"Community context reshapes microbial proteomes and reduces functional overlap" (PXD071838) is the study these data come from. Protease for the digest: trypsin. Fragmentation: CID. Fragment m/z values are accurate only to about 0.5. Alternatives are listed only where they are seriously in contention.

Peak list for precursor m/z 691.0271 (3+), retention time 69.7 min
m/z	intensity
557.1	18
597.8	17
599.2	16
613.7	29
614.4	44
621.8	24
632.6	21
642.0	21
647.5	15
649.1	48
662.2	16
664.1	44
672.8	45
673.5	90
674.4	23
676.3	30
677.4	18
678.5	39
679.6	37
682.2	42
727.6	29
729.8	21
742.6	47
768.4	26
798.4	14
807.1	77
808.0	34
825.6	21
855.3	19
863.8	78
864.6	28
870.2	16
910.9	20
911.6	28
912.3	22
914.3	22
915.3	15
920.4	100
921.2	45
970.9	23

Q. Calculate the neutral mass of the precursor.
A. Subtract 1.00728 from the m/z and multiply the result by 3: 2070.059 Da.

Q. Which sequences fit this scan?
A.
* MTIIEELEKEQLNANAPK (confident, 99%)

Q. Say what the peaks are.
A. 557.1 -> y(10)^2; 614.4 -> y(6); 672.8 -> b(11)^2; 742.6 -> y(13)^2; 807.1 -> y(14)^2; 863.8 -> y(15)^2; 920.4 -> y(16)^2; 970.9 -> y(17)^2